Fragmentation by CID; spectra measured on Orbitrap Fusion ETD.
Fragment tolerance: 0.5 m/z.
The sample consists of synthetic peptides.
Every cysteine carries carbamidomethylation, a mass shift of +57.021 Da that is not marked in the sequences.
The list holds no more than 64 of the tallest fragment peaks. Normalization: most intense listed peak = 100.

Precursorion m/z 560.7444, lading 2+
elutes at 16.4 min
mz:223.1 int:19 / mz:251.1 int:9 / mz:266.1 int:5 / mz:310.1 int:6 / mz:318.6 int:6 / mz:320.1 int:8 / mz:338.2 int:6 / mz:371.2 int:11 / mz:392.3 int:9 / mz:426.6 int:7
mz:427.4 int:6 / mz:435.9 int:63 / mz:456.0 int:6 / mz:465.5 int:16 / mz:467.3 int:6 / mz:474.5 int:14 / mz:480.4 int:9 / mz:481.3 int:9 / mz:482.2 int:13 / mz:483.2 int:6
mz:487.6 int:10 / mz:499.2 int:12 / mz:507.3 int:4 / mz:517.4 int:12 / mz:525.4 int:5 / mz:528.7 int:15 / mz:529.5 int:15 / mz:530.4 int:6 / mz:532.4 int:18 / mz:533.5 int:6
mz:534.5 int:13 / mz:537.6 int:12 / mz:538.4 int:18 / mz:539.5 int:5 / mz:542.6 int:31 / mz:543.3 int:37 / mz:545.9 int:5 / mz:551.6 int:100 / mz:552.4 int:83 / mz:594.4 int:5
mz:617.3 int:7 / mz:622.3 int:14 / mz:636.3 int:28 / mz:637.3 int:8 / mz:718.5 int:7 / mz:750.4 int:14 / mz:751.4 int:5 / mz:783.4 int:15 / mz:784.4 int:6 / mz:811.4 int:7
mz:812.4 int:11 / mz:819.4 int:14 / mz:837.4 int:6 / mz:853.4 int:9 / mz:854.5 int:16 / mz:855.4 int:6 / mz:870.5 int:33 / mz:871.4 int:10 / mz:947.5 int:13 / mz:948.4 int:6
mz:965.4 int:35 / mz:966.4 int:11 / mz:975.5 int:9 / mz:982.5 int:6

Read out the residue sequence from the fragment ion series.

The precursor at m/z 560.7444 with charge 2+ has a neutral mass of 1119.474 Da.

The y series is read from the C-terminus and starts from water plus a proton (19.018):
y(n) 371.2: +352.2 = an open gap
y(n) 499.2: +128.0 = K/Q
y(n) 636.3: +137.1 = H
y(n) 783.4: +147.1 = F
y(n) 870.5: +87.1 = S
Delta mass, final y ion to intact peptide (MH+): 250.0 = a gap, perhaps H + L/I, or S + Y

b ladder, read from the N-terminal end, beginning with a proton (1.007):
b2 251.1: +250.1 = a gap, perhaps H + L/I, or S + Y
b3 338.2: +87.1 = S
b5 622.3: +284.1 = a gap, perhaps F + H, or H + M(+15.99), or K/Q + R
b6 750.4: +128.1 = K/Q
b7 837.4: +87.0 = S
b8 965.4: +128.0 = K/Q
Between the last b ion and the whole peptide (MH+ - H2O): 137.1 = H

These singly charged ions give only part of the sequence: [250.1]SFH(K/Q)S(K/Q)H.

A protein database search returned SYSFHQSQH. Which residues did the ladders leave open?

250.1: SY, 250.095 by calculation
Peptide mass: 1119.473 Da (calculated).

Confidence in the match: 99%
Annotated peaks:
* 371.2 = y3+ +SQH
* 499.2 = y4+ +Q
* 636.3 = y5+ +H
* 318.6 = y5++
* 783.4 = y6+ +F
* 392.3 = y6++
* 870.5 = y7+ +S
* 435.9 = y7++
* 517.4 = y8++ +Y
* 251.1 = b2+ +SY
* 338.2 = b3+ +S
* 622.3 = b5+ +FH
* 750.4 = b6+ +Q
* 837.4 = b7+ +S
* 965.4 = b8+ +Q
* 266.1 = y2-H2O+
* 481.3 = y4-H2O+
* 482.2 = y4-NH3+
* 853.4 = y7-NH3+
* 320.1 = b3-H2O+
* 467.3 = b4-H2O+
* 819.4 = b7-H2O+
* 947.5 = b8-H2O+
* 223.1 = a2+
* 594.4 = a5+
* 551.6 = precursor-H2O++
* 637.3 = y5+ isotope
* 751.4 = b6+ isotope
* 784.4 = y6+ isotope
* 871.4 = y7+ isotope
* 966.4 = b8+ isotope